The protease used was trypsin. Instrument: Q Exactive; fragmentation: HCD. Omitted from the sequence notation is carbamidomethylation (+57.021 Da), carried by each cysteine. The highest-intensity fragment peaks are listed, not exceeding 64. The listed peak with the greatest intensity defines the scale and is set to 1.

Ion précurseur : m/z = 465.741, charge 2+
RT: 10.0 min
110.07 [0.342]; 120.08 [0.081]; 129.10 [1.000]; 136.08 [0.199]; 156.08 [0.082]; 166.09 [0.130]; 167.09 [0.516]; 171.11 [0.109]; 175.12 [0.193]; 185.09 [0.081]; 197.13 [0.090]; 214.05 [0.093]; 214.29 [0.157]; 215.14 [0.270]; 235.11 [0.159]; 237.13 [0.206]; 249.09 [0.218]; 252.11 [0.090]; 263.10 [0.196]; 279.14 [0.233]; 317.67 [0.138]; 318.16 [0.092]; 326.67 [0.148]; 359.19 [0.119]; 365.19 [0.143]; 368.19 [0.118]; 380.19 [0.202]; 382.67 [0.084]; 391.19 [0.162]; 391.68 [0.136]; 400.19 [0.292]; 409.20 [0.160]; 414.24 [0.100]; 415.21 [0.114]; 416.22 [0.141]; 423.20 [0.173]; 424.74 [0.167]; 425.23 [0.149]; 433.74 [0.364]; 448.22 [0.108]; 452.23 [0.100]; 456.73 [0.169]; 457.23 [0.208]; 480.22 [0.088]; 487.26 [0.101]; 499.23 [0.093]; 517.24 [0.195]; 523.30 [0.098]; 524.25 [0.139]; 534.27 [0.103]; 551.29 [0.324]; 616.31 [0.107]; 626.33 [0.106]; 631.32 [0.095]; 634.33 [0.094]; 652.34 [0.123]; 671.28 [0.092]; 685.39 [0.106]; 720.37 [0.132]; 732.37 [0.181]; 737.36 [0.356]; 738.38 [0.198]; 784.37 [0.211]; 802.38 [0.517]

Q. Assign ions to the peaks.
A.
110.07,immonium H
215.14,y2-CH4SO
279.14,y2
317.67,b6-H2O^2+
318.16,b6-NH3^2+
326.67,b6^2+
380.19,y3
391.19,b7-H2O^2+
391.68,b7-NH3^2+
400.19,b7^2+
414.24,b4
423.20,internal GEVH
433.74,precursor-CH4SO^2+
456.73,precursor-H2O^2+
457.23,precursor-NH3^2+
499.23,y4-H2O
517.24,y4
523.30,a5
534.27,b5-NH3
551.29,b5
616.31,y5
634.33,b6-H2O
652.34,b6
738.38,y7-CH4SO
784.37,y7-H2O
802.38,y7

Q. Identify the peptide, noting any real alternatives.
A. KGEVHTM[Oxidation]L - near certain

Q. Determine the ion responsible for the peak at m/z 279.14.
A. The peak at m/z 279.14 is the ion y2, which here means the last 2 residues (ML), charge 1+.